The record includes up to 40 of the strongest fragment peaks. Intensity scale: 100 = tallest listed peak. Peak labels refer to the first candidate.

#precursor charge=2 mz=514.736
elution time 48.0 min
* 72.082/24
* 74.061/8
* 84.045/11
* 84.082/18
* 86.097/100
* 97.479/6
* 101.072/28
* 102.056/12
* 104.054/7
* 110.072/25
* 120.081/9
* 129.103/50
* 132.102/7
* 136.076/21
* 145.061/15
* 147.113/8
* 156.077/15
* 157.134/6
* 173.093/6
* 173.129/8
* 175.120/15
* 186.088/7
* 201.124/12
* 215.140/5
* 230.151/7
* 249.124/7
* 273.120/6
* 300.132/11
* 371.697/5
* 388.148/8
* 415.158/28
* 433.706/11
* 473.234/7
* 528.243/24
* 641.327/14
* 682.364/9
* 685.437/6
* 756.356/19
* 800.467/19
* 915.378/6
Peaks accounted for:
156.077	y_1
300.132	y_3
415.158	y_4
528.243	y_5
641.327	y_6
756.356	y_7
145.061	b_2
273.120	b_3
388.148	b_4
433.706	y_8-H2O(2+)
186.088	int(GQ)
84.045	imm(Q-NH3)
86.097	imm(L/I)
101.072	imm(Q)
110.072	imm(H)
Peptide call: SGQDLLDSGH
Estimated confidence: 99%
Mods: none | Chemical formula: C41H65N13O18 | Monoisotopic mass: 1027.4571 Da | Matched intensity: 53% | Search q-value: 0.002 | Observed mass: 1027.457 Da | Order taken from the database: S1-G2, S8-G9

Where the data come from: Cleaved with trypsin. The instrument was Q Exactive, and the fragmentation method was HCD.